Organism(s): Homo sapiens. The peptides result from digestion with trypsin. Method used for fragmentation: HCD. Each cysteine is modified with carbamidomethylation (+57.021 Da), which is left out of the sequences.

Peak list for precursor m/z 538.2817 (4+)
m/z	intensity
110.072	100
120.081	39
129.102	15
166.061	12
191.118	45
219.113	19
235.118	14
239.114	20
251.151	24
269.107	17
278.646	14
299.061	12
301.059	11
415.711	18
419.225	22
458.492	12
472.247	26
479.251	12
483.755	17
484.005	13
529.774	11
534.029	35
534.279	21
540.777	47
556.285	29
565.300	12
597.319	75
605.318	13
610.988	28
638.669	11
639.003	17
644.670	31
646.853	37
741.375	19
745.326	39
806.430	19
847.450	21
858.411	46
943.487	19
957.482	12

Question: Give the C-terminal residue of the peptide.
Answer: Lysine, i.e. K.

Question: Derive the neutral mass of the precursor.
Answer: Computed: 2149.098 Da. Method: (m/z − 1.00728) × 4.

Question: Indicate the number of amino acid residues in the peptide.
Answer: A total of 19 residues.

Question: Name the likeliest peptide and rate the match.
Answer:
  AFTHSSNLVLHHHIHTGNK | almost certain, 99%

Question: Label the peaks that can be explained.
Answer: 110.07 (immonium H); 120.08 (immonium F); 129.10 (y1-H2O+); 191.12 (a2+); 219.11 (b2+); 239.11 (internal-TH); 251.15 (internal-LH); 278.65 (y5++); 419.23 (y4+); 458.49 (y16++++); 472.25 (y8++); 483.76 (y17++++); 484.01 (y17++++ M+1); 534.03 (precursor-NH3++++); 534.28 (precursor-NH3++++ M+1); 540.78 (y9++); 556.29 (y5+); 565.30 (y15+++); 597.32 (y10++); 610.99 (y16+++); 644.67 (y17+++); 646.85 (y11++); 741.38 (b13++); 745.33 (b7+); 806.43 (y7+); 847.45 (y15++); 858.41 (b8+); 943.49 (y8+); 957.48 (b9+)